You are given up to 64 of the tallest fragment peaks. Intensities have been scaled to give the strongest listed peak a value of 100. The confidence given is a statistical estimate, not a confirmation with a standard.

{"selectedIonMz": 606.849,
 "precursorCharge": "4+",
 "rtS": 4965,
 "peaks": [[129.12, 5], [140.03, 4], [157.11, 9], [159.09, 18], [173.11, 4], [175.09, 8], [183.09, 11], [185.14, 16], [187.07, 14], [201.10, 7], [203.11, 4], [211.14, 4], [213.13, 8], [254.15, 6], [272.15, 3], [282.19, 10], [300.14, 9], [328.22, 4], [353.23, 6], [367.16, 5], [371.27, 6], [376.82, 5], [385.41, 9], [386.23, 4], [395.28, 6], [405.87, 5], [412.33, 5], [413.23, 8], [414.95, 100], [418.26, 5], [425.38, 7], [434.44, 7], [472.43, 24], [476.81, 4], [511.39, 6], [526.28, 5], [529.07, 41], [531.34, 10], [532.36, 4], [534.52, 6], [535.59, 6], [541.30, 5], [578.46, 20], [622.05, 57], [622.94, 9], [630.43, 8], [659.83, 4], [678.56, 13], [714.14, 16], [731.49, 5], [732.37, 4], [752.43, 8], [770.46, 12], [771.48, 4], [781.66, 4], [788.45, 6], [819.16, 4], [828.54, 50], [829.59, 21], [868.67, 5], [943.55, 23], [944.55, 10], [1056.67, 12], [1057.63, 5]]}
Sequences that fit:
- ETSLQKTPIAISVLDPTVLKDR - 50%
- ETSLQKTPIAISVIDPTVLKDR - 50%
Neutral mass: 2423.367 Da
What each peak is for the first candidate: {"157.11": "y1-H2O", "175.09": "y1", "203.11": "a2", "213.13": "b2-H2O", "272.15": "y2-H2O", "300.14": "b3-H2O", "413.23": "b4-H2O", "414.95": "y7++ or y11+++", "418.26": "y3", "472.43": "y8++", "529.07": "y9++", "531.34": "y4", "532.36": "y4 isotope", "541.30": "b5-H2O", "578.46": "y10++", "622.05": "y11++", "630.43": "y5", "678.56": "y12++", "714.14": "y13++", "731.49": "y6", "770.46": "y14++ or b7-H2O", "788.45": "b7", "819.16": "y15++", "828.54": "y7", "829.59": "y7 isotope", "943.55": "y8", "944.55": "y8 isotope", "1056.67": "y9", "1057.63": "y9 isotope"}

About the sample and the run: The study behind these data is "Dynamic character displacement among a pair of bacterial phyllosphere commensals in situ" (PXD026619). Species in the dataset: Rhizobium sp. Leaf68 and Sphingomonas sp. Leaf257. Cleavage enzyme: trypsin. MS2 spectra: HCD, acquired on Orbitrap Fusion. Low-resolution MS/MS; allow 0.5 m/z on fragment masses.